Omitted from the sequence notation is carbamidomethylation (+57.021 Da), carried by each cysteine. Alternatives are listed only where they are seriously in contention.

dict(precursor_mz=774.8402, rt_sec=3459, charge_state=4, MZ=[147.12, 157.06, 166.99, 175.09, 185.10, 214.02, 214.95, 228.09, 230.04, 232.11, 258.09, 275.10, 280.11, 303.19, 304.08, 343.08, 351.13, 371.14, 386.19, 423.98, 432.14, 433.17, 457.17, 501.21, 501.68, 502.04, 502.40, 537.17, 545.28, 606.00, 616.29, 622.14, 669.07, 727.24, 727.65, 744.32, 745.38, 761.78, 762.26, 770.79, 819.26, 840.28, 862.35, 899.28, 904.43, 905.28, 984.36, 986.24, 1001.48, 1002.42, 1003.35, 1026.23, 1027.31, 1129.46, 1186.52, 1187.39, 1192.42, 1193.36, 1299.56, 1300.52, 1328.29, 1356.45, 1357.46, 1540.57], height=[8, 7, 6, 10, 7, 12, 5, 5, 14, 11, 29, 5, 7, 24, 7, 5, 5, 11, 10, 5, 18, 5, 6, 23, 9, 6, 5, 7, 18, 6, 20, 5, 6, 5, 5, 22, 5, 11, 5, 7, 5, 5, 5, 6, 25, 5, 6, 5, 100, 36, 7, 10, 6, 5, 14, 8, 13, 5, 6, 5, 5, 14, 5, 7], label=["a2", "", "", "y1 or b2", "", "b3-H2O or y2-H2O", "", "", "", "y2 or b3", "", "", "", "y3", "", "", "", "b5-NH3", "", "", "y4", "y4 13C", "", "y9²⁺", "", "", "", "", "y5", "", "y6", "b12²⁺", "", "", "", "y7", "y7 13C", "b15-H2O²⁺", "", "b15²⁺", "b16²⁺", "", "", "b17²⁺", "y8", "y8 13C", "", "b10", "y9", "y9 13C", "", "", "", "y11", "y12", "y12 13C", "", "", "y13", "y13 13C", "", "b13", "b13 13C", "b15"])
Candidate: SSGVGECGDHPCLPSPCLGGAPCQALEAGR (0.99)
Mods: only the fixed ones
Theoretical neutral mass: 3095.3318 Da
Precursor error: -0.0 ppm
Explained intensity: 66%
Backbone bonds with an ion: 15 of 29
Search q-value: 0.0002
Precursor neutral mass: 3095.332 Da
Residues whose order the peaks leave open: S1-H10, P11-C12, P14-S15, G20-A21, A28-R30

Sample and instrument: Proteins were cut into peptides with trypsin. Peptides were fragmented with HCD. Fragment m/z values are accurate only to about 0.5.